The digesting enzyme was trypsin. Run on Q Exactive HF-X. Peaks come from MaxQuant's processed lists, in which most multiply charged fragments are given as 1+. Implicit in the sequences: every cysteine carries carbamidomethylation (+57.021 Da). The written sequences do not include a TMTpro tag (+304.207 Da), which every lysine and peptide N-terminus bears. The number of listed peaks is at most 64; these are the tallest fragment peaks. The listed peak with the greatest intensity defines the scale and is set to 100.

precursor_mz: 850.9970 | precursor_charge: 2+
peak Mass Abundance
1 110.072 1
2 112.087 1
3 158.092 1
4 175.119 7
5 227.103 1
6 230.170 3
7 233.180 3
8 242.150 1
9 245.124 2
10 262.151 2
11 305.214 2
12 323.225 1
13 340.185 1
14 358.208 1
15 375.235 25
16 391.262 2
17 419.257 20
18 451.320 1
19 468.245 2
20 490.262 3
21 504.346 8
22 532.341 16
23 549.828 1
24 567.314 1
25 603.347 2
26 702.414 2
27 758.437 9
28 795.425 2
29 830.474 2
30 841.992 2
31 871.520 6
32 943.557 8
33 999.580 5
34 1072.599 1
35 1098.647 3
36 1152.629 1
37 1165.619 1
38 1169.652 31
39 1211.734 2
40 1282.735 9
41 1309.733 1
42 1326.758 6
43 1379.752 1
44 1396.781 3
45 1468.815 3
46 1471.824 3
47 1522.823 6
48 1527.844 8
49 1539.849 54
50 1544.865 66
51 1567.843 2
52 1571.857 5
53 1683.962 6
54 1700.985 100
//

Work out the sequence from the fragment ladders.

Precursor neutral mass is 1699.979 Da (m/z 850.9970, charge state 2+).

y ions read from the C-terminal end; the starting point is water plus a proton (19.018):
y1 175.119: +156.101 = R
y2 262.151: +87.032 = S
y3 375.235: +113.084 = L/I
y4 490.262: +115.027 = D
y5 603.347: +113.085 = L/I
y6 702.414: +99.067 = V
y7 830.474: +128.060 = Q
y8 943.557: +113.083 = L/I
y9 1072.599: +129.042 = E
y10 1169.652: +97.053 = P
y11 1282.735: +113.083 = L/I
Gap from the last y ion to MH+: 418.25 = N with the terminal +304.21

b series read N-terminus first; origin at a proton (1.007):
b1 419.257: +418.250 = N with the terminal +304.21
b2 532.341: +113.084 = L/I
b4 758.437: +226.096 = a gap that may be E + P (this step gives no order)
b5 871.520: +113.083 = L/I
b6 999.580: +128.060 = Q
b7 1098.647: +99.067 = V
b8 1211.734: +113.087 = L/I
b9 1326.758: +115.024 = D
Difference between MH+ less water and the last b ion: 356.22 = a stretch that the mass alone does not identify

Match = NLPELQVLDLSR, mass (calc.) = 1699.979 Da. The mass differences alone cannot distinguish L from I.

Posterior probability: 99%
Assignments: {"112.087": "immonium R-17", "158.092": "y1-17", "175.119": "y1", "245.124": "y2-17", "262.151": "y2", "305.214": "tag ion", "340.185": "int LPE", "358.208": "y3-17", "375.235": "y3", "391.262": "a1", "419.257": "b1", "468.245": "int PELQ", "490.262": "y4", "504.346": "a2", "532.341": "b2", "567.314": "int PELQV", "603.347": "y5", "702.414": "y6", "758.437": "b4", "830.474": "y7", "841.992": "parent-18^2", "871.520": "b5", "943.557": "y8", "999.580": "b6", "1072.599": "y9", "1098.647": "b7", "1152.629": "y10-17", "1169.652": "y10", "1211.734": "b8", "1282.735": "y11", "1309.733": "b9-17", "1326.758": "b9", "1700.985": "parent"}